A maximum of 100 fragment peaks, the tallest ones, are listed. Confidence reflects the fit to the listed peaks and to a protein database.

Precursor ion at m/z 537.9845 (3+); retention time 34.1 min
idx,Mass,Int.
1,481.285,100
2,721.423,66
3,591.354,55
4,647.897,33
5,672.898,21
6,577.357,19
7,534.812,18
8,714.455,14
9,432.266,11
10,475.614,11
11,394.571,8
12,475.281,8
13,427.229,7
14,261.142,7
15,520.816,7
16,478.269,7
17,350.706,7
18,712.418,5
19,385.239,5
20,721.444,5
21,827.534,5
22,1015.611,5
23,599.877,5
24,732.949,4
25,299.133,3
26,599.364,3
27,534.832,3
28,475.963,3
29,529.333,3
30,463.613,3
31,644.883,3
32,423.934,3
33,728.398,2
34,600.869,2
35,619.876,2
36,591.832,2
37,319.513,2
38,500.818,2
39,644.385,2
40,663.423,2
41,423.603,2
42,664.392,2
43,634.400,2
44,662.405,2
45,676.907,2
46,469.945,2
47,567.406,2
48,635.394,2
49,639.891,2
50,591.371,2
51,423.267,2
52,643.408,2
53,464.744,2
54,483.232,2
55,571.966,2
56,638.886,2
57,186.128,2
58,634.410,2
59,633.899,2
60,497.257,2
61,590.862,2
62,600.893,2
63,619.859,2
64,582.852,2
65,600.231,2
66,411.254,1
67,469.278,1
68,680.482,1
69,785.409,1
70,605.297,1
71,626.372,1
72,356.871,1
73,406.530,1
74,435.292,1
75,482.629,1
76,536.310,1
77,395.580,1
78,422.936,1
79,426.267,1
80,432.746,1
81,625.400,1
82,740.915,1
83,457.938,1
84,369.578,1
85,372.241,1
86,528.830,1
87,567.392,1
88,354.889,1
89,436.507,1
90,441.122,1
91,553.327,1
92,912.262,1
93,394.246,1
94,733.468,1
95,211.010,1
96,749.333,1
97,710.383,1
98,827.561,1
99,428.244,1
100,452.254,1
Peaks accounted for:
261.14	y2 +LE
643.41	y5 +RLI
714.46	y6 +A
827.53	y7 +L
1015.61	y9 +ST
600.87	y11^2 +GK
644.39	y12^2 +S
672.90	y13^2 +G
721.42	y14^2 +P
481.29	y14^3
785.41	b9
619.86	b13^2
732.95	b15^2 +IL
625.40	y5-H2O
664.39	y13-NH3^2
712.42	y14-H2O^2
299.13	internal PGSG
427.23	internal PGSGK
644.88	y12^2 M+1
Potential peptides:
1. GLPGSGKSTLARLILE, probability 99%
Modifications: none; Mass error: -2.4 ppm; Explained intensity: 45%; Backbone bonds with an ion: 11 of 15; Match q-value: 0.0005; Residues whose order the peaks leave open: G1-L2, G6-K7, S8-T9, R12-L13

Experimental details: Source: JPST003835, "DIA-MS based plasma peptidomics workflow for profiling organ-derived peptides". The sample was obtained from Mus musculus. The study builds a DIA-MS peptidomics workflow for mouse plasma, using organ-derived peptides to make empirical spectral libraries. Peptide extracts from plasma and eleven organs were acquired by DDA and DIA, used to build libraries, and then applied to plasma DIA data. Conditions of this sample: material: cerebellum; extract: endogenous peptide extract. Was there a digestion step? No, the peptides were measured without protease treatment. Recorded on timsTOF HT.